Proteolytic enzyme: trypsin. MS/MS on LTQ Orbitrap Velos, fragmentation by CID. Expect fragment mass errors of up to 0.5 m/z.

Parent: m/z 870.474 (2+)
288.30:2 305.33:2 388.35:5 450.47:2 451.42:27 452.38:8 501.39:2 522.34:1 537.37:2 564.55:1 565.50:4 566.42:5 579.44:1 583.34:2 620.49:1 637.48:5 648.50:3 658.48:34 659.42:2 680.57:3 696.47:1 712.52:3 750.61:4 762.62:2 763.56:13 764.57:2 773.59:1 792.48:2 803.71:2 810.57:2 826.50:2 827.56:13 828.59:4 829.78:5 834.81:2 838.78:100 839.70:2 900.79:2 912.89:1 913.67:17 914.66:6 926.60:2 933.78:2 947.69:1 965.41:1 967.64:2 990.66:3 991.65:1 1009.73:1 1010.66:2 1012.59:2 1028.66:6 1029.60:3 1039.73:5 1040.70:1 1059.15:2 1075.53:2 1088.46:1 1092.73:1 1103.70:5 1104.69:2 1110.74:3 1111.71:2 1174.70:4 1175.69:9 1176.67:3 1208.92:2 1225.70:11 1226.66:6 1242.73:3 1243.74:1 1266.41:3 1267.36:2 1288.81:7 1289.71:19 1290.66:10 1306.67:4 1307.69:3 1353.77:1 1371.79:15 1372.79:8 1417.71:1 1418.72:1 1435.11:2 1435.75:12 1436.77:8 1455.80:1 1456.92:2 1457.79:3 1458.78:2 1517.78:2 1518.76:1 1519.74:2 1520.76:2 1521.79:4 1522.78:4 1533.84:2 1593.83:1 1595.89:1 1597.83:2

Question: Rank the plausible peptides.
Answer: [iTRAQ8plex]-M[Oxidation]LFDYLADK[iTRAQ8plex] - almost certain, 99%

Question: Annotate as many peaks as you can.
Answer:
- 451.42: y1+
- 452.38: b1+
- 565.50: b2+
- 566.42: y2+
- 637.48: y3+
- 712.52: b3+
- 750.61: y4+
- 827.56: b4+
- 828.59: b4+ isotope
- 913.67: y5+
- 914.66: y5+ isotope
- 990.66: b5+
- 991.65: b5+ isotope
- 1028.66: y6+
- 1029.60: y6+ isotope
- 1103.70: b6+
- 1104.69: b6+ isotope
- 1174.70: b7+
- 1175.69: y7+
- 1176.67: y7+ isotope
- 1288.81: y8+
- 1289.71: b8+
- 1290.66: b8+ isotope

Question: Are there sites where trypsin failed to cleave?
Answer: The peptide contains none.